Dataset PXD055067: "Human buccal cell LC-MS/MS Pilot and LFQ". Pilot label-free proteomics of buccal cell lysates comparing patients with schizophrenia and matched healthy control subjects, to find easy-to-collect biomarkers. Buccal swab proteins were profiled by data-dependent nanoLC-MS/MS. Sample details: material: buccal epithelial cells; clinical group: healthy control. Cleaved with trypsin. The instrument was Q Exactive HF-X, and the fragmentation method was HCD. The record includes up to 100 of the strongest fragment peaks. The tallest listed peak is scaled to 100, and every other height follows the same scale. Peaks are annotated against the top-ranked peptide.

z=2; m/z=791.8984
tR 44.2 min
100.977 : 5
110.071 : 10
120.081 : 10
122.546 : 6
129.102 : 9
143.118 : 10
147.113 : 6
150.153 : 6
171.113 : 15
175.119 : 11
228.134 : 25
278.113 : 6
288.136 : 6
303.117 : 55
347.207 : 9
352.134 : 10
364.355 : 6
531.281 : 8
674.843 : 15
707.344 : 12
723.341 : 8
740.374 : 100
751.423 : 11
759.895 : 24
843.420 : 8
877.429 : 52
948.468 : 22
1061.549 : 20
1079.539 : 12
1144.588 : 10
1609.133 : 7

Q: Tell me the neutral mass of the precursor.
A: 1581.782 Da; that is (m/z − 1.00728) times 2.

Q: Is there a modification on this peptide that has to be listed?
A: Yes, the peptide has oxidation on M5.

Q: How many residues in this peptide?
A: The peptide has 14 residues.

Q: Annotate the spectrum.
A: {"y(1)": 175.119, "y(6)": 740.374, "y(7)": 877.429, "y(8)": 948.468, "y(9)": 1061.549, "y(9)++": 531.281, "b(2)": 171.113, "b(3)": 228.134, "b(8)": 843.420, "y(6)-NH3": 723.341, "y(10)-CH4SO": 1144.588, "a(2)": 143.118, "precursor-CH4SO++": 759.895, "int GFM(+15.99)": 352.134, "imm(H)": 110.071, "imm(F)": 120.081}

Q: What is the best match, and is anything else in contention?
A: AVGFM(+15.99)LAHPYGFTR
How sure: high, 99%

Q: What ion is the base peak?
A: That peak, m/z 740.374, is y(6): the last 6 residues (PYGFTR), charge 1+.

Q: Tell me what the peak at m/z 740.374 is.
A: The signal at m/z 740.374 corresponds to y(6), namely the last 6 residues (PYGFTR), charge 1+.